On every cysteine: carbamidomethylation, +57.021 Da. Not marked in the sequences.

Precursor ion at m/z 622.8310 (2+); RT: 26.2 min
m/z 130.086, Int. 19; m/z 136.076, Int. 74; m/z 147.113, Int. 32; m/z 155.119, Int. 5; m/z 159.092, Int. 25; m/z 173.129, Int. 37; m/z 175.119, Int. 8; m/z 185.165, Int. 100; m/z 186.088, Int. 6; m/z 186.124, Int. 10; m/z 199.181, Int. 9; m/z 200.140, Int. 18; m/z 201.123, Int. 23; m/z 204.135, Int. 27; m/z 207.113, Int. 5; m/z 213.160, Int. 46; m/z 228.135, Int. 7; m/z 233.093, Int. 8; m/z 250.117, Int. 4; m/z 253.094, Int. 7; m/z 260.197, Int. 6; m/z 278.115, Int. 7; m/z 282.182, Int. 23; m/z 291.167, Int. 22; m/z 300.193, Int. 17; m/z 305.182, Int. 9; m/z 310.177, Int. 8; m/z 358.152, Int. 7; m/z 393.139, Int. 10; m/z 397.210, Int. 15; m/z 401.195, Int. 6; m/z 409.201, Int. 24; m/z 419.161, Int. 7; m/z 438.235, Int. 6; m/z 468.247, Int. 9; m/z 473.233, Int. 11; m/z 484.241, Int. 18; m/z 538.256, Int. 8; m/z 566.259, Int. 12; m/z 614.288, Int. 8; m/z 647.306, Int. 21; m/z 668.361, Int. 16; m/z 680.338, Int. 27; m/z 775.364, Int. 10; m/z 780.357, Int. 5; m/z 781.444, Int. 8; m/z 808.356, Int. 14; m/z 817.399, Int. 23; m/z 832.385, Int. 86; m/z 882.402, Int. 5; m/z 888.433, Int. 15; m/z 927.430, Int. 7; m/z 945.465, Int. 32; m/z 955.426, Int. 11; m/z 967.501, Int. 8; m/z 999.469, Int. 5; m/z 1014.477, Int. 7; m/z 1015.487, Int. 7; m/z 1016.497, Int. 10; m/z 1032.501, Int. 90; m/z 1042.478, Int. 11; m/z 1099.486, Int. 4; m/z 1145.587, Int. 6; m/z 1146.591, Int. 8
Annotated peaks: 147.11 -> y1 +K, 310.18 -> y2 +Y, 397.21 -> y3 +S, 484.24 -> y4 +S, 647.31 -> y5 +Y, 775.36 -> y6 +Q, 832.39 -> y7 +G, 945.47 -> y8 +I, 1032.50 -> y9 +S, 1145.59 -> y10 +L, 213.16 -> b2 +VL, 300.19 -> b3 +S, 130.09 -> y1-NH3, 282.18 -> b3-H2O, 185.17 -> a2, 173.13 -> int. LS-CO, 186.09 -> int. GQ, 201.12 -> int. LS, 136.08 -> immonium Y, 1146.59 -> y10 13C
Putative peptide: VLSIGQYSSYK
Match confidence: 99%
Chemical formula: C57H89N13O18
Theoretical neutral mass: 1243.6449 Da
Intensity explained: 59%
Measured neutral mass: 1243.647 Da

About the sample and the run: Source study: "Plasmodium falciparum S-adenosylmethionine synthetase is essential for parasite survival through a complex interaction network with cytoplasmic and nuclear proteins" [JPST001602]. Conditions of this sample: organism: Plasmodium falciparum; strain: NF54; extract: streptavidin pull-down of biotinylated proteins; method: nanoLC-MS/MS Orbitrap Exploris 480 DDA positive mode. enzyme=trypsin. Note that fragmentation was by HCD.